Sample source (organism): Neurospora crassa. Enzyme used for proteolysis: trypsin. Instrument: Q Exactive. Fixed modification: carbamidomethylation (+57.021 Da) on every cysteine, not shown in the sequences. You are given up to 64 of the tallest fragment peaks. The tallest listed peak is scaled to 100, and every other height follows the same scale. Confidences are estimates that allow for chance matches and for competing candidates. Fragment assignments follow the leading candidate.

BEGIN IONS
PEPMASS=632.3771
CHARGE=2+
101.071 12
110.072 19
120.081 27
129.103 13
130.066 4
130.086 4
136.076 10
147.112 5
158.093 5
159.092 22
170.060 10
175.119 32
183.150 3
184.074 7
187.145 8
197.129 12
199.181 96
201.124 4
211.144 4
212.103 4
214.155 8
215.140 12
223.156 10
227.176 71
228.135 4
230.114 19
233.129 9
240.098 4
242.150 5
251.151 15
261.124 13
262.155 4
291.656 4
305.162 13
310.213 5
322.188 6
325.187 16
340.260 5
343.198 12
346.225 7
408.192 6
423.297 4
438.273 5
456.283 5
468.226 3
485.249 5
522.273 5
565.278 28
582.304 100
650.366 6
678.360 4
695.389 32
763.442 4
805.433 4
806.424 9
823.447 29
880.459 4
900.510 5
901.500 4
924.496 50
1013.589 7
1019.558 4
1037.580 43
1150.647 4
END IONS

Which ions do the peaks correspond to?
ion	m/z
y1	175.119
y2	322.188
y3	485.249
y4	582.304
y5	695.389
y6	823.447
y7	924.496
y8	1037.580
b2	227.176
b3	340.260
y1-NH3	158.093
y2-NH3	305.162
y3-NH3	468.226
y4-NH3	565.278
y5-NH3	678.360
y6-NH3	806.424
b4-H2O	423.297
a2	199.181
internal IP-CO	183.150
internal LT-CO	187.145
internal LT-H2O	197.129
internal IP	211.144
internal TQ-H2O	212.103
internal QI-CO	214.155
internal LT	215.140
internal TQ	230.114
internal PY-CO	233.129
internal QI	242.150
internal PY	261.124
internal LTQ-H2O	325.187
internal LTQ	343.198
internal PYF	408.192
internal LLTQ	456.283
immonium Q	101.071
immonium F	120.081
immonium Y	136.076

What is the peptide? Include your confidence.
LLLTQIPYFR (prob. 99%)

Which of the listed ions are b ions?
b2 and b3.

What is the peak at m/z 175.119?
The peak at m/z 175.119 is assigned to y1, which represents the last residue (R), charge 1+.

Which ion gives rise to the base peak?
Peak m/z 582.304 -> y4: the last 4 residues (PYFR), charge 1+.

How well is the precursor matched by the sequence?
Error +0.8 ppm vs. calculated m/z 632.3766.